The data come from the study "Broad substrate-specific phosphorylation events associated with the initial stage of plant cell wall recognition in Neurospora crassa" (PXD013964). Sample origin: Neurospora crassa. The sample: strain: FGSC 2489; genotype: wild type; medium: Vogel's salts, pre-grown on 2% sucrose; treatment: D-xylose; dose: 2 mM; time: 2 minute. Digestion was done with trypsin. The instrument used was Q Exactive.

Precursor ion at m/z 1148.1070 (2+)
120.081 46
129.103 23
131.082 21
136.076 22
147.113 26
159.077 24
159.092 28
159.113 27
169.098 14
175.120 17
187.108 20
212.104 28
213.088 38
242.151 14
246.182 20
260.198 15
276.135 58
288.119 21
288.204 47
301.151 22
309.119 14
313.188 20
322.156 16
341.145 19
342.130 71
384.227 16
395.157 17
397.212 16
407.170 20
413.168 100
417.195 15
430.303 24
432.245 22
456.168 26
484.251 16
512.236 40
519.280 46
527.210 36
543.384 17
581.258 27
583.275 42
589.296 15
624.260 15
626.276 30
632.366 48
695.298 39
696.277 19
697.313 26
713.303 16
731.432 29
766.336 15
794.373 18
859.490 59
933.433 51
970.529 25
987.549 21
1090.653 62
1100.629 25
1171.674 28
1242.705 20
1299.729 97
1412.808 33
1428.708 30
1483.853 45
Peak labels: [(413.168, "int(PDEA)"), (1299.729, "y14"), (342.130, "int(PDE)"), (859.490, "y9"), (632.366, "y6"), (519.280, "y5"), (1483.853, "y16"), (583.275, "int(PDEAVA)"), (512.236, "int(PDEAV)"), (695.298, "b7-18"), (1412.808, "y15"), (731.432, "y7"), (1171.674, "y12"), (159.113, "a2"), (147.113, "y1"), (970.529, "y10-17"), (1100.629, "y11"), (129.103, "y1-18"), (432.245, "y4"), (301.151, "b3"), (987.549, "y10"), (246.182, "y2"), (1242.705, "y13"), (313.188, "int(AIQ)"), (187.108, "b2"), (696.277, "b7-17"), (794.373, "b8-18"), (713.303, "b7"), (384.227, "int(AAIQ)"), (624.260, "b6-18"), (242.151, "int(AVA)"), (169.098, "b2-18")]
Possible peptides:
  SVNPDEAVAIGAAIQGAVLSGEVK [near certain]
Modifications: none
Molecular formula: C99H167N27O35
Precursor error: -5.4 ppm
Intensity explained: 55%
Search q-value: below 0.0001
Protein match: Iron-sulfur cluster biogenesis chaperone, mitochondrial (hsp70-5, Q7RVX2)
Protein positions: 402-425
Organism: Neurospora crassa
Precursor neutral mass: 2294.199 Da